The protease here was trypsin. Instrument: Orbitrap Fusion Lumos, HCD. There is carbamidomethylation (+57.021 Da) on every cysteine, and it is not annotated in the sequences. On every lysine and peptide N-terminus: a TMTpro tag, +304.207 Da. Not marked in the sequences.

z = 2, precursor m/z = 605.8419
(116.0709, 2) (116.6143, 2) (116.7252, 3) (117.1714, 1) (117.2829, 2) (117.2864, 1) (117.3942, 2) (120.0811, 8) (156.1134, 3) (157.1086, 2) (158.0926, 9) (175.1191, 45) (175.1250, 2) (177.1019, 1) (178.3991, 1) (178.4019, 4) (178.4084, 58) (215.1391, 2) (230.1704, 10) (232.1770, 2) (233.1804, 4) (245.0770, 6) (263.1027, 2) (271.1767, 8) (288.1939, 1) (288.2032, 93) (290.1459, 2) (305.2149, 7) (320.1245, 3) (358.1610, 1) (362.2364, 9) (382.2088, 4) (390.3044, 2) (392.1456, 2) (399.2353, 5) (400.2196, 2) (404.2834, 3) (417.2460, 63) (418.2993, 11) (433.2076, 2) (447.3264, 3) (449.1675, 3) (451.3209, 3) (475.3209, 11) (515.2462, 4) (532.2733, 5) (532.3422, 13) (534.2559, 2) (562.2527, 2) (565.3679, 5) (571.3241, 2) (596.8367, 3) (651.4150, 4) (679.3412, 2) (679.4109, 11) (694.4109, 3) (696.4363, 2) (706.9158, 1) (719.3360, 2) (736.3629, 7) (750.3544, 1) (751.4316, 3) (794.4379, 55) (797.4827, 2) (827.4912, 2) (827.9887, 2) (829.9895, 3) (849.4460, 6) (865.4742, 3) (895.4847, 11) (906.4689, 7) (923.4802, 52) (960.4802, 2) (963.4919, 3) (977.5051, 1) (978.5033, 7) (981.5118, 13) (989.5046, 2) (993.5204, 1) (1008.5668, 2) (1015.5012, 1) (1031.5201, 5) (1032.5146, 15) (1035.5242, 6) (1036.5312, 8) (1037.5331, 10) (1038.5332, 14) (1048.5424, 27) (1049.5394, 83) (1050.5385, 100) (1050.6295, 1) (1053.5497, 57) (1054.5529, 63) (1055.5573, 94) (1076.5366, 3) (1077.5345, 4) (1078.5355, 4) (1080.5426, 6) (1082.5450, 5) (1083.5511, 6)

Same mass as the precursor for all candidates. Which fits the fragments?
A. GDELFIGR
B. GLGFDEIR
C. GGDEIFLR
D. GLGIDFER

Answer: B

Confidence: 99%
Peaks accounted for:
- immonium F, 120.0811
- y1-H2O, 157.1086
- y1-NH3, 158.0926
- y1, 175.1191
- y2-NH3, 271.1767
- y2, 288.2032
- whole tag, 305.2149
- int(GFD), 320.1245
- int(DEI), 358.1610
- b1, 362.2364
- int(FDE), 392.1456
- y3-H2O, 399.2353
- y3-NH3, 400.2196
- y3, 417.2460
- int(LGFD), 433.2076
- a2, 447.3264
- int(GFDE), 449.1675
- b2, 475.3209
- y4-NH3, 515.2462
- y4, 532.2733
- b3, 532.3422
- precursor-H2O²⁺, 596.8367
- a4, 651.4150
- y5, 679.3412
- b4, 679.4109
- y6-NH3, 719.3360
- y6, 736.3629
- b5, 794.4379
- y7, 849.4460
- a6, 895.4847
- b6, 923.4802